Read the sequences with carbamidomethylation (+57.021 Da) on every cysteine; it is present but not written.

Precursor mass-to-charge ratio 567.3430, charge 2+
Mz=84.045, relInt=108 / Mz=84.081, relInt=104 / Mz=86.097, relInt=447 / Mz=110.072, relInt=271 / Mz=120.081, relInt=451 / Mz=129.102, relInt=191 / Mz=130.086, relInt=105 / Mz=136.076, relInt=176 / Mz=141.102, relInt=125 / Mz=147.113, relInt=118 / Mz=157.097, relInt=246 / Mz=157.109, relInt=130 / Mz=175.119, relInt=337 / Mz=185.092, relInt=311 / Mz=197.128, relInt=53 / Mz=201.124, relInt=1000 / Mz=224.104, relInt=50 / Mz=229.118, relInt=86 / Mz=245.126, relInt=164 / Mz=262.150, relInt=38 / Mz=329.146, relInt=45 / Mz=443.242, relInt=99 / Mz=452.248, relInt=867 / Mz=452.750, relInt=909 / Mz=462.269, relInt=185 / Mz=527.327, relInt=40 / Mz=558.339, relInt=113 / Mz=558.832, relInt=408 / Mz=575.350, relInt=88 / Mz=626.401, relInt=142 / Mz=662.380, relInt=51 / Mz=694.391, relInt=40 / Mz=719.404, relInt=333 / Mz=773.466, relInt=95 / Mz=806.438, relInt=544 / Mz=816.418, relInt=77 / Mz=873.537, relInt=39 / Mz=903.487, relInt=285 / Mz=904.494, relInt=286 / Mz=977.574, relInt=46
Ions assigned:
175.119  y1 +R
262.150  y2 +S
694.391  y6
977.574  y9 +AVI
527.327  b5
626.401  b6 +V
773.466  b7 +F
157.109  y1-H2O
245.126  y2-NH3
558.339  p-H2O++
558.832  p-NH3++
86.097  imm L/I
120.081  imm F
Peptide call: RAVISVFVSR
Estimated confidence: 99%
Calculated monoisotopic mass: 1132.6717 Da
Precursor mass error: -0.2 ppm
Cleavages seen: 7 of 9
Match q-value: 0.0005
Taxon: Helicobacter pylori
Precursor neutral mass: 1132.671 Da
Order not shown by the fragments: A2-I4
Likely also present: DIPSGSLSLSR/2 at m/z 566.30, with b2 229.118, y4 462.269, y5 575.350, y6 662.380, y7 719.404, y8 806.438, y9 903.487

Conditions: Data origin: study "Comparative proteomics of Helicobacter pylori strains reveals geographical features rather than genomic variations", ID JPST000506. Sample conditions: organism: Helicobacter pylori. The protease here was trypsin.